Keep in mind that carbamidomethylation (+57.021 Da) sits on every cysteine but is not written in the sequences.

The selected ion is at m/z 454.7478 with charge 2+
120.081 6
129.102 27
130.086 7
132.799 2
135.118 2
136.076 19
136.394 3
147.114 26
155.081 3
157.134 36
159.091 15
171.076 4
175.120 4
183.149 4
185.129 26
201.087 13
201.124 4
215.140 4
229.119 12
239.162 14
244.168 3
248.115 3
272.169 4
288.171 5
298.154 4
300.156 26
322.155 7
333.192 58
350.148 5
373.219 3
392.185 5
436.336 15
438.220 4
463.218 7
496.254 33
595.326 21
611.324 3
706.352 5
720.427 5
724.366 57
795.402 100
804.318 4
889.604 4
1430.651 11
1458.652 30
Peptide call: IAEVYWK (0.99)
Modifications: none | Chemical formula: C45H65N9O11 | Precursor mass error: +0.8 ppm | Share of listed intensity explained: 78% | Cleavages seen: 6 of 6 | Observed mass: 907.481 Da | Residues the ladder does not order: none
Assigned peaks:
  147.114 y1
  333.192 y2
  496.254 y3
  595.326 y4
  724.366 y5
  795.402 y6
  185.129 b2
  129.102 y1-H2O
  130.086 y1-NH3
  706.352 y5-H2O
  157.134 a2
  201.087 AE internal
  201.124 EV-CO internal
  229.119 EV internal
  300.156 AEV internal
  322.155 YW-CO internal
  350.148 YW internal
  392.185 EVY internal
  463.218 AEVY internal
  136.076 imm(Y)
  159.091 imm(W)

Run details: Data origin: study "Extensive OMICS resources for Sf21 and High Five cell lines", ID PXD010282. Species in the dataset: Spodoptera frugiperda and Trichoplusia ni. The sample: strain: High Five; material: cells; extract: tryptic peptides, high pH reversed-phase prefractionated; method: MaxQuant Andromeda peak list, HCD FTMS. The digest was prepared with trypsin. The peak lists were processed by MaxQuant, which moves fragments of known charge to their 1+ m/z.